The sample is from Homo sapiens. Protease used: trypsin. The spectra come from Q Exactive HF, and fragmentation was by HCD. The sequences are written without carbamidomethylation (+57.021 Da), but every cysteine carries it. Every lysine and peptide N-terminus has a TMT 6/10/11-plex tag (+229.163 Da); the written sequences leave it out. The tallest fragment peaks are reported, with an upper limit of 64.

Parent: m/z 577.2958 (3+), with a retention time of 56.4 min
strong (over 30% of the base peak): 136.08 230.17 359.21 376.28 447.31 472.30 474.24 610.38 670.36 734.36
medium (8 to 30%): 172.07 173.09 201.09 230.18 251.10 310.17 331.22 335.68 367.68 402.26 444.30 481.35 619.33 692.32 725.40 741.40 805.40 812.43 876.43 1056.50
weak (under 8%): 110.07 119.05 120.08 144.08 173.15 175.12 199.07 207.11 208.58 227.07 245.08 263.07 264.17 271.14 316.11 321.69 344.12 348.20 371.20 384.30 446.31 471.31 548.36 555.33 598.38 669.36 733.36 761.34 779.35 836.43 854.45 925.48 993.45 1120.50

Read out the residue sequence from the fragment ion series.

Neutral mass 1728.866 Da (precursor m/z 577.2958, 3+).

y-ion series, C-terminus onward, starting at 19.018 (water plus a proton):
y1 376.28: +357.26 = K(+229.16)
y2 447.31: +71.03 = A
y3 610.38: +163.07 = Y
y4 725.40: +115.02 = D
y5 854.45: +129.05 = E
y6 925.48: +71.03 = A
Interval from the last y ion to the full peptide (MH+): 804.39 = a gap, left open

The b ions, taken from the N-terminus, build up from a proton (1.007):
b1 359.21: +358.20 = E with the terminal +229.16
b2 472.30: +113.09 = L/I
b3 619.33: +147.03 = M(+15.99)
b4 734.36: +115.03 = D
b5 805.40: +71.04 = A
b6 876.43: +71.03 = A
b8 1120.50: +244.07 = a gap that may be D + E, or M(+15.99) + P (this step gives no order)
Subtracting water and the last b ion from MH+: 591.36 = a gap, left open

Result: EIM(ox)DAAEDYAK, 1728.865 Da (calculated). The ladders do not distinguish L from I.

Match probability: 0.99
Labelled peaks:
Y immonium 136.08
int AE-CO 173.09
int AE 201.09
int ED-H2O 227.07
intact tag 230.17
int ED 245.08
int M(ox)D 263.07
int AED 316.11
a1+ 331.22
b1+ 359.21
y1+ 376.28
a2+ 444.30
y2+ 447.31
b2+ 472.30
b3-CH4SO+ 555.33
y3+ 610.38
b3+ 619.33
b4-CH4SO+ 670.36
y4+ 725.40
b4+ 734.36
b5-CH4SO+ 741.40
b5+ 805.40
b6-CH4SO+ 812.43
y5-H2O+ 836.43
y5+ 854.45
b6+ 876.43
y6+ 925.48
b8-CH4SO+ 1056.50
b8+ 1120.50